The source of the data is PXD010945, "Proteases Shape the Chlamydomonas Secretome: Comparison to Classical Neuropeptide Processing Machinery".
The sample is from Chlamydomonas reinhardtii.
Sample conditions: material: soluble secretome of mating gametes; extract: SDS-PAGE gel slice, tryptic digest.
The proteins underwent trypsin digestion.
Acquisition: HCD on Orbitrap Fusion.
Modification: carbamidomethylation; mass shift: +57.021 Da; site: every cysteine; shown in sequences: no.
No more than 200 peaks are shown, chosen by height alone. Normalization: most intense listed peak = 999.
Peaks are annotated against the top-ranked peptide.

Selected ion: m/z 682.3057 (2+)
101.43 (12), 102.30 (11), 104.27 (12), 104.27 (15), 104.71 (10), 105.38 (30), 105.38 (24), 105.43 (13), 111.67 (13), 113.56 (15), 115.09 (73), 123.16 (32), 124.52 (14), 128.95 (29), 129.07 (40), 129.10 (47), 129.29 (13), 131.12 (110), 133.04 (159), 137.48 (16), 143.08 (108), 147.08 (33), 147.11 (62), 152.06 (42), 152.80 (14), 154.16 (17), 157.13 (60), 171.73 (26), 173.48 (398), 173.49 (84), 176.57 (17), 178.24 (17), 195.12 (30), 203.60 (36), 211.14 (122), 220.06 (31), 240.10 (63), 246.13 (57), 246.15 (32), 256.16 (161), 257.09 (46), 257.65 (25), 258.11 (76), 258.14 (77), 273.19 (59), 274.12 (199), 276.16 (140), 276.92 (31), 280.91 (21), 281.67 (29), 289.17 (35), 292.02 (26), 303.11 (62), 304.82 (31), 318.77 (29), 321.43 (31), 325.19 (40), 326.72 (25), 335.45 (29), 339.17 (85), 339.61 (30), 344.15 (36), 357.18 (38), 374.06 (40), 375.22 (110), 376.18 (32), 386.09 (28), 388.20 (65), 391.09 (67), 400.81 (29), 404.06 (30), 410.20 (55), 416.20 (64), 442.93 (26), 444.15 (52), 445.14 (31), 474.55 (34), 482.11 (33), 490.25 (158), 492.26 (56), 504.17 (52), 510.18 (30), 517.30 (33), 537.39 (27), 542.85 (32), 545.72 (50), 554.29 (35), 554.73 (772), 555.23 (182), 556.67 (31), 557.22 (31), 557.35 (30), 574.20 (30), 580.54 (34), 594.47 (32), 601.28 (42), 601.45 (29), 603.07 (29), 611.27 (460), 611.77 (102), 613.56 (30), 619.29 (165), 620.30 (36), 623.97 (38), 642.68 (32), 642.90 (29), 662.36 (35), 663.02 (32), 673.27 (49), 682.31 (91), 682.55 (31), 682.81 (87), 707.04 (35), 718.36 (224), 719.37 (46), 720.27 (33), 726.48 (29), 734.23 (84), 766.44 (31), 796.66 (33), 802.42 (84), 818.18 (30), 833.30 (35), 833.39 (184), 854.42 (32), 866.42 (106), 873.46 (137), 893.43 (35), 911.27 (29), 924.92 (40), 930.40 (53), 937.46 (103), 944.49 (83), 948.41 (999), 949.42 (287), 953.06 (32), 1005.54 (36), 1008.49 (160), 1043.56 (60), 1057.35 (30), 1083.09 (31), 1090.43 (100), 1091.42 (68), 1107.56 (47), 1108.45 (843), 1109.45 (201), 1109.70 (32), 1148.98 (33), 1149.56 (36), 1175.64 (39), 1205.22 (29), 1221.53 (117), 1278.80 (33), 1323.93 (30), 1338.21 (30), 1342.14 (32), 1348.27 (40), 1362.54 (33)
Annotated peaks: 115.09 a2 | 129.10 y1-H2O | 133.04 immonium C(cam) | 143.08 b2 | 147.11 y1 | 246.13 int LC-CO | 256.16 b3 | 258.14 y2-H2O | 274.12 int LC | 276.16 y2 | 344.15 int DVE | 375.22 y3 | 388.20 a4 | 391.09 int CN(+0.98)D | 416.20 b4 | 490.25 y4 | 504.17 int LCN(+0.98)D | 545.72 y9-H2O 2+ | 554.73 y9 2+ | 555.23 y9 2+ isotope | 601.28 y5-H2O | 611.27 y10 2+ | 611.77 y10 2+ isotope | 619.29 y5 | 620.30 y5 isotope | 682.31 precursor 2+ | 682.81 precursor 2+ isotope | 718.36 y6 | 719.37 y6 isotope | 833.39 y7 | 930.40 y8-H2O | 948.41 y8 | 949.42 y8 isotope | 1090.43 y9-H2O | 1091.42 y9-NH3 | 1108.45 y9 | 1109.45 y9 isotope | 1221.53 y10
Suggested sequence: AALCN(+0.98)DVEDVEK
Posterior probability: 99%
Modifications: deamidation on N5 | Monoisotopic mass: 1362.5973 Da | Error: -0.3 ppm | Share of listed intensity explained: 57% | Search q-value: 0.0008 | Species: Chlamydomonas reinhardtii